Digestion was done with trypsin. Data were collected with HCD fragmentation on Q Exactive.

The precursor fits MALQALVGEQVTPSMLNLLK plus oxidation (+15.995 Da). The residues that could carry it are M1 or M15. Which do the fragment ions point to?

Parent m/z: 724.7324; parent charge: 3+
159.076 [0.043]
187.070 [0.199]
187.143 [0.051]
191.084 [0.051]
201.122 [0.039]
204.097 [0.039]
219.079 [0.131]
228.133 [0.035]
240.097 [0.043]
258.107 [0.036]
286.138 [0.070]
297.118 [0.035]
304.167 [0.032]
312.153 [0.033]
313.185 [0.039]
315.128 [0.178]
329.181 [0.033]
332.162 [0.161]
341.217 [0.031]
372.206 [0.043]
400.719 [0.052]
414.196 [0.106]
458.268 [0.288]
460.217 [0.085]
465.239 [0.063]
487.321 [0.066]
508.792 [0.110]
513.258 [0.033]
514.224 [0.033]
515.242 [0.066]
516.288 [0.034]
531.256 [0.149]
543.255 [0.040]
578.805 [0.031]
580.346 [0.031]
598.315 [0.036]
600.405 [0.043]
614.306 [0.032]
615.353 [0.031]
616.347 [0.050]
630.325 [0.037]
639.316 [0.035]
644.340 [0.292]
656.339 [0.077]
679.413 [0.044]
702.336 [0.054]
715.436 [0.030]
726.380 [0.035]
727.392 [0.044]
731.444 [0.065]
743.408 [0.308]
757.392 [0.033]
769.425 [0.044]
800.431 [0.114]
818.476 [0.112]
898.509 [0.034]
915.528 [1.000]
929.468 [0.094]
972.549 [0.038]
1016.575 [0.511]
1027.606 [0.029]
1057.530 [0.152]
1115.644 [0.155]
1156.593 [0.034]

Localized to M1: M[+15.9949]ALQALVGEQVTPSMLNLLK. Agreement with b7 at 743.408, y8 at 915.528 and y9 at 1016.575 is found for M1 but not for M15.

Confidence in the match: 99%
Peak identities:
187.143 → y3^2
487.321 → y4
600.405 → y5
731.444 → y6
818.476 → y7
915.528 → y8
458.268 → y8^2
1016.575 → y9
508.792 → y9^2
1115.644 → y10
219.079 → b2
332.162 → b3
460.217 → b4
531.256 → b5
644.340 → b6
743.408 → b7
800.431 → b8
929.468 → b9
1057.530 → b10
1156.593 → b11
898.509 → y8-NH3
580.346 → b6-CH4SO
679.413 → b7-CH4SO
726.380 → b7-NH3
191.084 → a2
304.167 → a3
616.347 → a6
159.076 → internal GE-CO
187.070 → internal GE
201.122 → internal VT
228.133 → internal QV
240.097 → internal EQ-H2O
258.107 → internal EQ
286.138 → internal VGE
297.118 → internal GEQ-H2O
313.185 → internal ALQ
315.128 → internal GEQ
329.181 → internal QVT
341.217 → internal LNL
414.196 → internal VGEQ
543.255 → internal PSMLN
656.339 → internal PSMLNL